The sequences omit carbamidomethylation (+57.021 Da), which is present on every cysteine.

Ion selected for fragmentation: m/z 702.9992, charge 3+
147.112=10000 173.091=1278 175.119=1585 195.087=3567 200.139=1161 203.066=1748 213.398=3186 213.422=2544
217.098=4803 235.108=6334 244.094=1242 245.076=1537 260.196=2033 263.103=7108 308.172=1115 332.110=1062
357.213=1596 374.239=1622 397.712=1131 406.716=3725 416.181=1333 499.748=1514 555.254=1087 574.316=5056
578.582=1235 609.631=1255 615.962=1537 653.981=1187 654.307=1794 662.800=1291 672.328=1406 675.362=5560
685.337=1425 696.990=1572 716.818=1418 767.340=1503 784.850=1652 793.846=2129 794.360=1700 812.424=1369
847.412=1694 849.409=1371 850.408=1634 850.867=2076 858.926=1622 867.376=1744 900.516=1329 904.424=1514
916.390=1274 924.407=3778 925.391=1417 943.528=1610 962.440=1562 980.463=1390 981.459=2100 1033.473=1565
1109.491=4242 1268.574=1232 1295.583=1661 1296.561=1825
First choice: FDEGKNRFDGEHTAENLK
ID confidence: 0.99
Monoisotopic mass: 2105.9766 Da
Precursor mass error: -0.4 ppm
Source protein: Protein disulfide-isomerase (DPMN_032325, A0A9D4M3R1)
Organism: Dreissena polymorpha
Measured neutral mass: 2105.976 Da
Fragment annotation:
147.112=10000[y1] 173.091=1278[int TA] 175.119=1585[?] 195.087=3567[?] 200.139=1161[?] 203.066=1748[?] 213.398=3186[?] 213.422=2544[?]
217.098=4803[?] 235.108=6334[a2] 244.094=1242[int EN] 245.076=1537[int DE] 260.196=2033[y2] 263.103=7108[b2] 308.172=1115[?] 332.110=1062[?]
357.213=1596[y3-NH3] 374.239=1622[y3] 397.712=1131[y7-H2O++] 406.716=3725[y7++] 416.181=1333[?] 499.748=1514[y9++] 555.254=1087[b9++] 574.316=5056[y5]
578.582=1235[?] 609.631=1255[?] 615.962=1537[?] 653.981=1187[?] 654.307=1794[?] 662.800=1291[?] 672.328=1406[?] 675.362=5560[y6]
685.337=1425[?] 696.990=1572[precursor-H2O+++] 716.818=1418[b12++] 767.340=1503[b13++] 784.850=1652[?] 793.846=2129[b14-H2O++] 794.360=1700[b14-NH3++] 812.424=1369[y7]
847.412=1694[b7] 849.409=1371[y15-H2O++] 850.408=1634[?] 850.867=2076[?] 858.926=1622[?] 867.376=1744[b15++] 900.516=1329[?] 904.424=1514[?]
916.390=1274[?] 924.407=3778[b16++] 925.391=1417[?] 943.528=1610[?] 962.440=1562[?] 980.463=1390[y17++] 981.459=2100[y9-NH3] 1033.473=1565[?]
1109.491=4242[b9] 1268.574=1232[?] 1295.583=1661[b11] 1296.561=1825[?]

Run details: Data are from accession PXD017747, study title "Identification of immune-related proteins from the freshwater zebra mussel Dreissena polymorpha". organism=Dreissena polymorpha. Proteins were digested with trypsin. Acquisition instrument: Q Exactive HF.